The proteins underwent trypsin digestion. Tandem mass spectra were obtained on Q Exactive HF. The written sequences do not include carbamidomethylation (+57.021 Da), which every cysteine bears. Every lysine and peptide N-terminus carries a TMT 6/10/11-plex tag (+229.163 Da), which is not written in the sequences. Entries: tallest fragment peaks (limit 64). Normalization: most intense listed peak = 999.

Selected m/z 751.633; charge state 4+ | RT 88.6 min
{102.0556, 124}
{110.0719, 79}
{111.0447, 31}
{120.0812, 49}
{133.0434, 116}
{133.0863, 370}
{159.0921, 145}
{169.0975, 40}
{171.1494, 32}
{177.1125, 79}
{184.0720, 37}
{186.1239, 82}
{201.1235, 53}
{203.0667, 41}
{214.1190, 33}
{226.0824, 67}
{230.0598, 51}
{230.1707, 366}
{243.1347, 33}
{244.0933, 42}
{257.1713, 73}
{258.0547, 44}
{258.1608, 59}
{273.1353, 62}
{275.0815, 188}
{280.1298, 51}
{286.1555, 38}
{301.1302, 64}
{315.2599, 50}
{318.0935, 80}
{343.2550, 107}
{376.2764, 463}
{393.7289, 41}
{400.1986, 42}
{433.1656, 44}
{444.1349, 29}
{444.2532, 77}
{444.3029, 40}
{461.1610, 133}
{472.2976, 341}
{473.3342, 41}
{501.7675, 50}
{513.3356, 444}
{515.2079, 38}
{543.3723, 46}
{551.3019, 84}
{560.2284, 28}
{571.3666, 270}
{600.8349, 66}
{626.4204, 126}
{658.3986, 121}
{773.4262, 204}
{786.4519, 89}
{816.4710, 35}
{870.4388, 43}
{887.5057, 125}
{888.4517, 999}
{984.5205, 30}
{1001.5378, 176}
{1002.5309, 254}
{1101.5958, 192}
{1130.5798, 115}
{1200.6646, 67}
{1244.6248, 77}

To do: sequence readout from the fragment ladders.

The neutral mass calculated from the precursor m/z 751.633 and charge 4+ is 3002.503 Da.

Starting from water plus a proton (19.018), the y series reads from the C-terminus:
y1 376.2764: +357.2586 = K(+229.16)
y2 513.3356: +137.0592 = H
y3 626.4204: +113.0848 = L/I
y4 786.4519: +160.0315 = C(+57.02)
y5 887.5057: +101.0538 = T
y6 1002.5309: +115.0252 = D
y7 1101.5958: +99.0649 = V
y8 1200.6646: +99.0688 = V
Subtracting the last y ion from MH+: 1802.85 = an unassigned stretch

Starting from a proton (1.007), the b series reads from the N-terminus:
b1 343.2550: +342.2477 = L/I with the terminal +229.16
b2 472.2976: +129.0426 = E
b3 571.3666: +99.0690 = V
b4 658.3986: +87.0320 = S
b5 773.4262: +115.0276 = D
b6 888.4517: +115.0255 = D
b7 1001.5378: +113.0861 = L/I
b8 1130.5798: +129.0420 = E
b9 1244.6248: +114.0450 = N

Between the cleavages of b 1244.6248 and y 1200.6646, by the precursor mass: 559.23 = an unassigned stretch

These steps get as far as LEVSDDLEN{559.23}VVDTCLHK, leaving the gaps open. L is written for L/I.

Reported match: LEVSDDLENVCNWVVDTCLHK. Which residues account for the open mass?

VC[+57.0215]NW accounts for the 559.23 gap (calc. 559.221).
Its calculated mass is 3002.488 Da, and the precursor gives 3002.503.

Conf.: secure
What each peak is: 376.2764 (y1), 513.3356 (y2), 257.1713 (y2^2+), 626.4204 (y3), 786.4519 (y4), 393.7289 (y4^2+), 887.5057 (y5), 444.2532 (y5^2+), 1002.5309 (y6), 501.7675 (y6^2+), 1101.5958 (y7), 551.3019 (y7^2+), 1200.6646 (y8), 600.8349 (y8^2+), 343.2550 (b1), 472.2976 (b2), 571.3666 (b3), 658.3986 (b4), 773.4262 (b5), 888.4517 (b6), 1001.5378 (b7), 1130.5798 (b8), 1244.6248 (b9), 984.5205 (y6-18), 870.4388 (b6-18), 315.2599 (a1), 444.3029 (a2), 543.3723 (a3), 186.1239 (int NV-28), 203.0667 (int SD), 214.1190 (int NV), 226.0824 (int EN-18), 243.1347 (int LE), 244.0933 (int EN), 258.1608 (int WV-28), 273.1353 (int NW-28), 275.0815 (int CN), 286.1555 (int WV), 301.1302 (int NW), 318.0935 (int SDD), 400.1986 (int NWV), 461.1610 (int CNW), 560.2284 (int VCNW), 102.0556 (Imm-E), 110.0719 (Imm-H), 133.0434 (Imm-C(cam)), 159.0921 (Imm-W), 230.1707 (intact tag)